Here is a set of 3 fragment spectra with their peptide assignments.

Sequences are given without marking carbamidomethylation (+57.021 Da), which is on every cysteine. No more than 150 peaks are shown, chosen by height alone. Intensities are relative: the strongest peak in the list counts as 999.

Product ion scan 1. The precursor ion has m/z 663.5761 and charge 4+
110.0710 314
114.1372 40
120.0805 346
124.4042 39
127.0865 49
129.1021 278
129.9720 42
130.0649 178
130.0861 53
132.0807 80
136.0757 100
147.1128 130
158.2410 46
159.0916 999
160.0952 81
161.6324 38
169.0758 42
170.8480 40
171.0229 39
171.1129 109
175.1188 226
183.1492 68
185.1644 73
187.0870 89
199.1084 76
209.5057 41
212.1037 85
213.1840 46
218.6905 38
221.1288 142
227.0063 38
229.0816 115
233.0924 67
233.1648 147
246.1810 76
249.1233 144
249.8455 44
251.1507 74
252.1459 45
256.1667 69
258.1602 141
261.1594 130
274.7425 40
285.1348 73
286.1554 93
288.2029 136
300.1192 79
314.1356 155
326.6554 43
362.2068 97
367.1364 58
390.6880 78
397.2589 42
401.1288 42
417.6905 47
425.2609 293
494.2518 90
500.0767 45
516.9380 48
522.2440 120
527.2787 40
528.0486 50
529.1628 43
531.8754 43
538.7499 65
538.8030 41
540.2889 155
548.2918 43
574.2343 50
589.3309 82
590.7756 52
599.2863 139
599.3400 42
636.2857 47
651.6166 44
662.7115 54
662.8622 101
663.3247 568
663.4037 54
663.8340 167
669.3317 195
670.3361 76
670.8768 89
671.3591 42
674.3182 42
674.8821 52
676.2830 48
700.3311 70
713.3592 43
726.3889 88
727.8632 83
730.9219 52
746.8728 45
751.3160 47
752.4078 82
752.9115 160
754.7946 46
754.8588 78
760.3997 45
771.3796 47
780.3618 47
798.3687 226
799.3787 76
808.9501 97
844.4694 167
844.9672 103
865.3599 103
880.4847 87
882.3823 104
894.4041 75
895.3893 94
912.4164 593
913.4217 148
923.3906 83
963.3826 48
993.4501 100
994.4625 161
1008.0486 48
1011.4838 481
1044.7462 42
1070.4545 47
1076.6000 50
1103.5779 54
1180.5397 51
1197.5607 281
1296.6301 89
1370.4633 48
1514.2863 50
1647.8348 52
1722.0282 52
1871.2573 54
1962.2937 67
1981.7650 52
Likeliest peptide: [Carbamyl]-GIWHNDNKSFLVWVNEEDHLR, probability 0.95; alternatively GIWHNDNK[Carbamyl]SFLVWVNEEDHLR, probability 0.05
Calculated monoisotopic mass: 2650.2677 Da; Backbone bonds with an ion: 10 of 20; Taxon: Homo sapiens; Order not shown by the fragments: G1-L11
Fragment assignments, taking the likeliest candidate: 175.1188 -> y1; 288.2029 -> y2; 425.2609 -> y3; 540.2889 -> y4; 669.3317 -> y5; 798.3687 -> y6; 912.4164 -> y7; 1011.4838 -> y8; 1197.5607 -> y9; 599.2863 -> y9(2+); 1296.6301 -> y10; 727.8632 -> b12(2+); 326.6554 -> y5-NH3(2+); 780.3618 -> y6-H2O; 390.6880 -> y6-H2O(2+); 894.4041 -> y7-H2O; 895.3893 -> y7-NH3; 994.4625 -> y8-NH3; 1180.5397 -> y9-NH3; 590.7756 -> y9-NH3(2+); 233.1648 -> FL-CO internal; 251.1507 -> HL internal; 258.1602 -> VW-CO internal; 261.1594 -> FL internal; 286.1554 -> VW internal; 367.1364 -> HND internal; 110.0710 -> immonium H; 120.0805 -> immonium F; 159.0916 -> immonium W; 160.0952 -> immonium W+i; 670.3361 -> y5+i; 799.3787 -> y6+i; 913.4217 -> y7+i

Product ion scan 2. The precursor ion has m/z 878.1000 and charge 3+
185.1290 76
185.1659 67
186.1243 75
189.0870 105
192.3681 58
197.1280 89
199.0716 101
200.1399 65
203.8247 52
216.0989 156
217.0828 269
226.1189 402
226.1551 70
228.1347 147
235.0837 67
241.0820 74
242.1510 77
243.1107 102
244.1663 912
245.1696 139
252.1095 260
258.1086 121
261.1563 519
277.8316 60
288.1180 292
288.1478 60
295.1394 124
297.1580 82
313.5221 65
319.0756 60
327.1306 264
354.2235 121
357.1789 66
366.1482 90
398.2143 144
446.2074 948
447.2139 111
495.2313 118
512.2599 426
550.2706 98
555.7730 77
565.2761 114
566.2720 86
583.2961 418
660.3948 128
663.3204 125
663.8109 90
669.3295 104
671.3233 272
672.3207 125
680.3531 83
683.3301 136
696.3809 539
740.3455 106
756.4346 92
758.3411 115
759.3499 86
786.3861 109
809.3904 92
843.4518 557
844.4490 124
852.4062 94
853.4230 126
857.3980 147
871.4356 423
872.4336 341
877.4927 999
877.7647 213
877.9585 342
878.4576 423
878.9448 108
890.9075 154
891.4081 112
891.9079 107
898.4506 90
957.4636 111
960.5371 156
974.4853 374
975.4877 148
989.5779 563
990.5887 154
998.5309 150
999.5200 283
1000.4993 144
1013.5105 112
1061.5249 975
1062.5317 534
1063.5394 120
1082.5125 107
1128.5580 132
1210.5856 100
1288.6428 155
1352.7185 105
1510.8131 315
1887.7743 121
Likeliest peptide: KMADPQSIQESQNLSMFLANHNK selected as M+1, probability 0.90
Calculated monoisotopic mass: 2630.2581 Da; Backbone bonds with an ion: 13 of 22; Taxon: Homo sapiens; Order not shown by the fragments: K1-D4, P5-Q6, Q9-Q12, N13-L14, N22-K23
Fragment assignments: 261.1563 -> y2; 398.2143 -> y3; 512.2599 -> y4; 583.2961 -> y5; 696.3809 -> y6; 843.4518 -> y7; 974.4853 -> y8; 1061.5249 -> y9; 1288.6428 -> y11; 446.2074 -> b4; 671.3233 -> b6; 758.3411 -> b7; 871.4356 -> b8; 495.2313 -> y4-NH3; 566.2720 -> y5-NH3; 957.4636 -> y8-NH3; 740.3455 -> b7-H2O; 853.4230 -> b8-H2O; 555.7730 -> b10-H2O(2+); 663.3204 -> b12-H2O(2+); 663.8109 -> b12-NH3(2+); 877.7647 -> precursor(3+); 185.1290 -> LA internal; 189.0870 -> ES-CO internal; 199.0716 -> ES-H2O internal; 200.1399 -> NL-CO internal; 216.0989 -> QS internal; 217.0828 -> ES internal; 226.1189 -> PQ internal; 228.1347 -> NL internal; 242.1510 -> IQ internal; 243.1107 -> QN internal; 252.1095 -> NH internal; 258.1086 -> QE internal; 366.1482 -> SMF internal; 447.2139 -> b4+i; 672.3207 -> b6+i; 759.3499 -> b7+i; 844.4490 -> y7+i; 872.4336 -> b8+i; 975.4877 -> y8+i; 1062.5317 -> y9+i; 1063.5394 -> y9+2i

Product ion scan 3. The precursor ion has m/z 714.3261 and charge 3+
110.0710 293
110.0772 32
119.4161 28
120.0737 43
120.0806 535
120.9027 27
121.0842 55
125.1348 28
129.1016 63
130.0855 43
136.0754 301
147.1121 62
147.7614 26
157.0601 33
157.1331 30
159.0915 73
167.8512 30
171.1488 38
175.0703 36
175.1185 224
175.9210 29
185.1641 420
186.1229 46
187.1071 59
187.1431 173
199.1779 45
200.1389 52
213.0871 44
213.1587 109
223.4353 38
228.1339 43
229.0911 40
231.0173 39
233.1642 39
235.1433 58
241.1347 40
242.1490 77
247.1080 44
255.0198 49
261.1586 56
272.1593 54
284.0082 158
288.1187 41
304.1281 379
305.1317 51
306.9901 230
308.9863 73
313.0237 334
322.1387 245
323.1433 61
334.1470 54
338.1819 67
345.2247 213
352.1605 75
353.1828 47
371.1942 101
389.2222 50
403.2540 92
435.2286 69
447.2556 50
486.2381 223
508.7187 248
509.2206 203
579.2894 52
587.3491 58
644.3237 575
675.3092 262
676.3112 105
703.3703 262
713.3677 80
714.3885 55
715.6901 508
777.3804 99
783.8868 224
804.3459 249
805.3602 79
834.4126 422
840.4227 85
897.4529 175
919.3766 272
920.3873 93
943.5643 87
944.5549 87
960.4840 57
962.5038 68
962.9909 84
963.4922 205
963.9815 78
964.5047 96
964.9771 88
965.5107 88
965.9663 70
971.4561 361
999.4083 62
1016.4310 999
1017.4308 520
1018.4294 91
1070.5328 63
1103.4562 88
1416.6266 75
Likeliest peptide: SSFLQVFNNSPDESSYYR selected as M+1, probability 0.90
Calculated monoisotopic mass: 2138.9545 Da; Backbone bonds with an ion: 10 of 17; Taxon: Homo sapiens; Order not shown by the fragments: Q5-N9, S14-Y16
Fragment assignments: 175.1185 -> y1; 338.1819 -> y2; 675.3092 -> y5; 804.3459 -> y6; 919.3766 -> y7; 1016.4310 -> y8; 508.7187 -> y8(2+); 1103.4562 -> y9; 175.0703 -> b2; 322.1387 -> b3; 435.2286 -> b4; 999.4083 -> y8-NH3; 157.0601 -> b2-H2O; 304.1281 -> b3-H2O; 120.0806 -> immonium F; 136.0754 -> immonium Y; 121.0842 -> immonium F+i; 305.1317 -> b3-H2O+i; 323.1433 -> b3+i; 509.2206 -> y8(2+)+i; 676.3112 -> y5+i; 920.3873 -> y7+i; 1017.4308 -> y8+i; 1018.4294 -> y8+2i

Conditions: Sample origin: Homo sapiens. Protease for the digest: trypsin. Fragment ions were generated by HCD.